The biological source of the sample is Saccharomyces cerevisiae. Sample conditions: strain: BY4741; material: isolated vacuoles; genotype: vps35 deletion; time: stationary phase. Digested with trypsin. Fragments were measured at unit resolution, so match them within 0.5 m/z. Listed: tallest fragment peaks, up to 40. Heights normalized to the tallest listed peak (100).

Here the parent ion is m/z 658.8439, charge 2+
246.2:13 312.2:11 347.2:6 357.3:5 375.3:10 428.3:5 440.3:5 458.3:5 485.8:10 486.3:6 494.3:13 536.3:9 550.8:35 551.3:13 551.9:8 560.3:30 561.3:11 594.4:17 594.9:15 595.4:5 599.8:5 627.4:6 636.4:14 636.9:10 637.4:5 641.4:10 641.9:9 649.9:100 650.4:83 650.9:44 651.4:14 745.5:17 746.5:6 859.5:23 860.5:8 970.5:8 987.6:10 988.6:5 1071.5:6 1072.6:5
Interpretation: ESLQNK[Carbamidomethyl]GQEVK (75%); or another sequence or form (25%)
Neutral mass: 1315.673 Da
Annotation:
649.9  p-H2O++
550.8  y9++
560.3  y5
859.5  y7
745.5  y6
594.4  y10++
494.3  y8++
246.2  y2
561.3  y5 isotope
312.2  b3-H2O
987.6  y8
375.3  y3
536.3  b9++
860.5  y7 isotope
970.5  y8-NH3
1071.5  b9
486.3  y4-NH3
746.5  y6 isotope
357.3  y3-H2O
1072.6  b9 isotope
988.6  y8 isotope
458.3  b4
440.3  b4-H2O